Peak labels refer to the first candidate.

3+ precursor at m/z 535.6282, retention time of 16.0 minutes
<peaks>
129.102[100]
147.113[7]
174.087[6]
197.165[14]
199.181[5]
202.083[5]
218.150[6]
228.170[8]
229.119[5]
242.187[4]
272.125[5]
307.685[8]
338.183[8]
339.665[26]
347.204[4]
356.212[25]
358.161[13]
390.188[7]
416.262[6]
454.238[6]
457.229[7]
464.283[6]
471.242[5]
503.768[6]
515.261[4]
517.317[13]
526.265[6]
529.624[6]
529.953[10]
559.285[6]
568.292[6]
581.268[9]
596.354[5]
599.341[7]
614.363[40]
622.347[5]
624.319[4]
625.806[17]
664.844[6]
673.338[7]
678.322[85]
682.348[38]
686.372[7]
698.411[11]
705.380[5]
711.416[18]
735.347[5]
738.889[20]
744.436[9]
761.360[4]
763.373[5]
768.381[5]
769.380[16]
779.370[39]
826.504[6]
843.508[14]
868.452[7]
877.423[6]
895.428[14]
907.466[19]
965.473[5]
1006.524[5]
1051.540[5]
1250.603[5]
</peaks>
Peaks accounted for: y2 338.183, y4 581.268, y5 678.322, y5 2+ 339.665, y6 779.370, y6 2+ 390.188, y7 907.466, y7 2+ 454.238, y8 1006.524, y8 2+ 503.768, y9 2+ 568.292, y10 1250.603, y10 2+ 625.806, y11 2+ 682.348, y12 2+ 738.889, b2 242.187, b5 599.341, b6 698.411, b7 826.504, b8 2+ 464.283, y6-H2O 761.360, y9-H2O 2+ 559.285, y11-H2O 2+ 673.338, precursor-H2O 3+ 529.624, precursor-NH3 3+ 529.953, int(VK) 228.170, int(ID) 229.119, int(IDE) 358.161, int(IDEV) 457.229, int(IIDE) 471.242
Match: KIIDEVKTPQDRY [possible] / KLIDEVKTPQDRY [possible]
Precursor neutral mass: 1603.863 Da

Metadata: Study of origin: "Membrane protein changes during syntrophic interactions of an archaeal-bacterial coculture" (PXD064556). Organisms in this study: Nitratidesulfovibrio vulgaris str. Hildenborough and Methanococcus maripaludis S2. Digest: trypsin. Instrument: Orbitrap Exploris 480 (fragmentation by HCD).